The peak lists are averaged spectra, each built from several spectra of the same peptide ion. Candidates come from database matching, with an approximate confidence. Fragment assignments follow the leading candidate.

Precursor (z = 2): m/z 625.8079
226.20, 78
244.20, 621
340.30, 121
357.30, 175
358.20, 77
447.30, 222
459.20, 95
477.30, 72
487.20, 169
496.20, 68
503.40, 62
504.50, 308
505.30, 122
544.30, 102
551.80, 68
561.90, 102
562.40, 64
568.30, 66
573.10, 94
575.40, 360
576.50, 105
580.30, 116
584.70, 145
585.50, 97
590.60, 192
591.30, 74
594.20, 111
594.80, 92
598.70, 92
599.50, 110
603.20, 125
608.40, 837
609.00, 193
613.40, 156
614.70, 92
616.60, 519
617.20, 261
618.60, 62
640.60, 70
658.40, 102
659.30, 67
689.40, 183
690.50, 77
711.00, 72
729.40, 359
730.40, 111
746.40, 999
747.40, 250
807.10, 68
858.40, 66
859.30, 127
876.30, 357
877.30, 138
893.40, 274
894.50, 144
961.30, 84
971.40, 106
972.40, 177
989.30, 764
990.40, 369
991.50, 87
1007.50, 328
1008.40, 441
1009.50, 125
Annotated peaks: 244.20 -> y2, 340.30 -> y3-17 or b3-18, 357.30 -> y3, 358.20 -> b3, 447.30 -> y8(2+), 477.30 -> a4, 487.20 -> b4-18, 504.50 -> y4 or y9(2+), 505.30 -> b4, 544.30 -> b5-18, 562.40 -> b5, 575.40 -> y5, 576.50 -> y5 13C, 616.60 -> prec-18(2+), 658.40 -> b6-18, 689.40 -> y6, 690.50 -> y6 13C, 729.40 -> b7-18 or y7-17, 746.40 -> y7, 893.40 -> y8, 1007.50 -> b9, 1008.40 -> y9, 1009.50 -> y9 13C
Possible identities:
1. ELDFGNAM(ox)IPK (very strong)
Monoisotopic mass: 1249.6013 Da
Protein: Uncharacterized protein C24B10.16c (SPCC24B10.16c, Q9P7J0)
Order taken from the database: E1-L2, A7-M8, P10-K11

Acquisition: Source organism: Schizosaccharomyces pombe. The fragmentation method was CID. MS2 resolution: low (0.5 m/z tolerance).